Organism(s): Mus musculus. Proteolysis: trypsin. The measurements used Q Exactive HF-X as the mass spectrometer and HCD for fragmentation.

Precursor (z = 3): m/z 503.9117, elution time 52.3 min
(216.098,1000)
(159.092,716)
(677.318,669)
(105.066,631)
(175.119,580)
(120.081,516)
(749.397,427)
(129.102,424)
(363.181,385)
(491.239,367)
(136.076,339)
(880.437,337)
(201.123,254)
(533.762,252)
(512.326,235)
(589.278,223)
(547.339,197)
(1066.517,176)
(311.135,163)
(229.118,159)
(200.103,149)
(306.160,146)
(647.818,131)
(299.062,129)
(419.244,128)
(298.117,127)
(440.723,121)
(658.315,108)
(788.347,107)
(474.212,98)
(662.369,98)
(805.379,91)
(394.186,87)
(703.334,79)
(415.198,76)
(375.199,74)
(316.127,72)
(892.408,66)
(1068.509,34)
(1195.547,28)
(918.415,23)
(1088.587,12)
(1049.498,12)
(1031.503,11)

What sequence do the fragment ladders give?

At charge 3+, a precursor m/z of 503.9117 gives a neutral mass of 1508.713 Da.

y ions read from the C-terminal end; the starting point is water plus a proton (19.018):
y1 175.119: +156.101 = R
y2 306.160: +131.041 = M
y3 419.244: +113.084 = L/I
y4 547.339: +128.095 = K
y5 662.369: +115.030 = D
y6 749.397: +87.028 = S
y7 880.437: +131.040 = M
y8 1066.517: +186.080 = W
Difference between MH+ and the last y ion: 443.20 = a gap, left open

Combined: (443.20 Da)WMSDKLMR. These steps give only the mass of each gap. Mass does not tell L from I, so L stands for either.

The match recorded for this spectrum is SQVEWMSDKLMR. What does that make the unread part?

- SQVE: calculated 443.202, observed 443.20
The whole peptide comes to 1508.712 Da, against 1508.713 measured.

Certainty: 0.99
Explained peaks: immonium W (159.09); y1 (175.12); internal-VE-CO (201.12); b2 (216.10); internal-VE (229.12); internal-EW-H2O (298.12); y2 (306.16); internal-EW (316.13); y6++ (375.20); internal-VEW (415.20); y3 (419.24); y7++ (440.72); y8++ (533.76); y4 (547.34); y9-H2O++ (589.28); y10++ (647.82); y5 (662.37); y11-NH3++ (703.33); y6 (749.40); y7 (880.44); y8-NH3 (1049.50); y8 (1066.52)